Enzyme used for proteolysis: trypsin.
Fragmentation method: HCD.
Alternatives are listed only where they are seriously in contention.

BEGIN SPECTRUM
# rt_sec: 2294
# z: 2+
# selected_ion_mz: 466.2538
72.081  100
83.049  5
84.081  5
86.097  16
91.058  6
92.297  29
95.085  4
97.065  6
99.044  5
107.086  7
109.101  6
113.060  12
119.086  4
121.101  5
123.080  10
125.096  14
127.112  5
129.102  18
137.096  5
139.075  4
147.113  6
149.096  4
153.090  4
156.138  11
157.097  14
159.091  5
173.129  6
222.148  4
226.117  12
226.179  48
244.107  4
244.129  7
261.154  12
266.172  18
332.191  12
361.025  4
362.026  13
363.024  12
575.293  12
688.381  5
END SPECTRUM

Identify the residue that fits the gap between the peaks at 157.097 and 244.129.
The observed gap, 87.032, agrees with the residue mass of serine (S), 87.032.

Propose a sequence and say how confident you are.
VGSLGWANK 0.99

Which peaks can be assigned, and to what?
[(72.081, "immonium V"), (129.102, "a_2"), (86.097, "immonium L/I"), (157.097, "b_2"), (261.154, "y_2"), (575.293, "y_5"), (332.191, "y_3"), (226.117, "b_3-H2O"), (244.129, "b_3"), (147.113, "y_1"), (159.091, "immonium W"), (84.081, "immonium K-NH3"), (688.381, "y_6"), (244.107, "int(GW)")]

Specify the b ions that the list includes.
b2 and b3.

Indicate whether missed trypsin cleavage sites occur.
No.

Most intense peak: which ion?
That's immonium V at m/z 72.081, in other words the immonium ion of valine.